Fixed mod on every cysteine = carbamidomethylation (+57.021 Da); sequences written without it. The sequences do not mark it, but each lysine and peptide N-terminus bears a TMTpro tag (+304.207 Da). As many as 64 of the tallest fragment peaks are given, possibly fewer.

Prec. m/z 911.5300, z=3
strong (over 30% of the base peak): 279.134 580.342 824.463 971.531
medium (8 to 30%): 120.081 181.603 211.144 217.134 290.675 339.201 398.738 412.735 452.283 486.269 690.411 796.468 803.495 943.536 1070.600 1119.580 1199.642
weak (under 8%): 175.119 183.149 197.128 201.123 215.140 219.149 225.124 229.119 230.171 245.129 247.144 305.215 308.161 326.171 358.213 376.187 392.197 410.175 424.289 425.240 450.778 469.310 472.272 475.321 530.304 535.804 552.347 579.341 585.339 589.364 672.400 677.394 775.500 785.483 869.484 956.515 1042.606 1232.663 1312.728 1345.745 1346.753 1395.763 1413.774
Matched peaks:
F immonium 120.08
y1 175.12
intact tag 305.22
b2 475.32
y4 530.30
b3 589.36
b4-18 672.40
b4 690.41
a5 775.50
b5-18 785.48
b5 803.50
y7 869.48
y8 956.52
y9 1119.58
y10 1232.66
y11 1345.75
y11 M+1 1346.75
Possible peptides:
1. GLNTIPLFVQLLYSPIENIQR | 99%
Mass error: +3.1 ppm
Bonds covered: 11 of 20
Species: Mus musculus

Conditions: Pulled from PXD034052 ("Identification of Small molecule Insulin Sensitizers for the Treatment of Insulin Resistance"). Organism: Mus musculus. The sample: multiplex: pooled TMTpro-16plex channels of mixed experimental conditions. Digested with trypsin. Recorded with HCD fragmentation (instrument: Orbitrap Eclipse).